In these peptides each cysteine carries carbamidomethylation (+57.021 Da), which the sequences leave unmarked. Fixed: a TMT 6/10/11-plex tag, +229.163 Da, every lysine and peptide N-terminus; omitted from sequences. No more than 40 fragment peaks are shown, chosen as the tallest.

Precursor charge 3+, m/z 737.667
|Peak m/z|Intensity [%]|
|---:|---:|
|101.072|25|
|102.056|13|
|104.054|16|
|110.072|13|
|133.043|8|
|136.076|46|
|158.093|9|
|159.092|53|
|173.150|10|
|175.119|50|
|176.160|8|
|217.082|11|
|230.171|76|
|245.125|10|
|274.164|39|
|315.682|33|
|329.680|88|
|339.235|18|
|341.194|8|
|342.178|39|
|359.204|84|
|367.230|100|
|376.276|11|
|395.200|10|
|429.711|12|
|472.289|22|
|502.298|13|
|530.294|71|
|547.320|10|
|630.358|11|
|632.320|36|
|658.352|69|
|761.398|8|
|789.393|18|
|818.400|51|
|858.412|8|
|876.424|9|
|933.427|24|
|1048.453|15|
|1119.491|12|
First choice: HYQMSSEADDWCIPSR
Confidence: 99%
Molecular formula: C91[13C]4H140N25[15N]O31S2 | Calculated mass: 2209.9724 Da | Intensity explained: 90% | Bond coverage: 13 of 15 | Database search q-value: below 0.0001 | Taxon: Mus musculus | Neutral mass: 2209.979 Da
Ion assignments: y1 (175.12); y3 (359.20); y4 (472.29); y5 (632.32); y6 (818.40); y7 (933.43); y8 (1048.45); y9 (1119.49); b1 (367.23); b2 (530.29); b3 (658.35); b3^2+ (329.68); b4 (789.39); b4^2+ (395.20); b5 (876.42); y1-17 (158.09); y2-17 (245.13); y3-18 (341.19); y3-17 (342.18); b5-18 (858.41); b5-18^2+ (429.71); a1 (339.24); a2 (502.30); a3 (630.36); a4 (761.40); internal SE (217.08); immonium Q (101.07); immonium E (102.06); immonium M (104.05); immonium H (110.07); immonium C(cam) (133.04); immonium Y (136.08); immonium W (159.09); intact tag (230.17)

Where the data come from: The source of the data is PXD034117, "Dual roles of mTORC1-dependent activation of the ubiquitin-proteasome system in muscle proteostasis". Origin (species): Mus musculus. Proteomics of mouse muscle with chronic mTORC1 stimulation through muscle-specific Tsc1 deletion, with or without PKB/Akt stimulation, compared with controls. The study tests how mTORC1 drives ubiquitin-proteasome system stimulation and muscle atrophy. Conditions of this sample: material: skeletal muscle. Peptides were generated by digestion with trypsin. For these measurements the instrument was Q Exactive HF.